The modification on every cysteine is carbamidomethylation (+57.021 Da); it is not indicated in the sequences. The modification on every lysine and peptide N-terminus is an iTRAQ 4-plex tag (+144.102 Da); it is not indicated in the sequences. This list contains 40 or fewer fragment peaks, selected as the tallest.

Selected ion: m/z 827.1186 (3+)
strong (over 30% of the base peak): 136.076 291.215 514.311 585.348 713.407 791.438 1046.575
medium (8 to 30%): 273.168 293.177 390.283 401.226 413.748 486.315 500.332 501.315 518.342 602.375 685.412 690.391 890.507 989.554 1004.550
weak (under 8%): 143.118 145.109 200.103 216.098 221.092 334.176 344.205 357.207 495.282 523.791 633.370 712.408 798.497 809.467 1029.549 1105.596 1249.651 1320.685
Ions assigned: 291.215 y1 +K, 390.283 y2 +V, 518.342 y3 +Q, 633.370 y4 +D, 690.391 y5 +G, 791.438 y6 +T, 890.507 y7 +V, 1004.550 y8 +N, 1105.596 y9 +T, 1249.651 y11 +GS, 1320.685 y12 +A, 273.168 b1 +Q, 344.205 b2 +A, 401.226 b3 +G, 514.311 b4 +I, 585.348 b5 +A, 713.407 b6 +Q, 989.554 b8 +LY, 1046.575 b9 +G, 500.332 y3-H2O, 501.315 y3-NH3, 809.467 b7-NH3, 1029.549 b9-NH3, 486.315 a4, 685.412 a6, 200.103 internal AQ, 216.098 internal TN, 221.092 internal YG, 334.176 internal LYG, 136.076 immonium Y, 145.109 intact tag
Candidate sequences:
1. QAGIAQLYGIAGSTNVTGDQVK [0.99]
PTMs: only the fixed ones | Molecular formula: C102[13C]6H179N29[15N]2O35 | Calculated monoisotopic mass: 2478.3322 Da | Share of listed intensity explained: 91% | Bond coverage: 19 of 21 | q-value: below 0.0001 | Observed mass: 2478.334 Da | Order not fixed by the main ion series: L7-Y8, G12-S13

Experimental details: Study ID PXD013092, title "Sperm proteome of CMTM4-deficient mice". The material is from Mus musculus. The sample: material: sperm; itraq mix: Cmtm4 knockout and wild type. Proteins were subjected to digestion with trypsin. Measured on Q Exactive.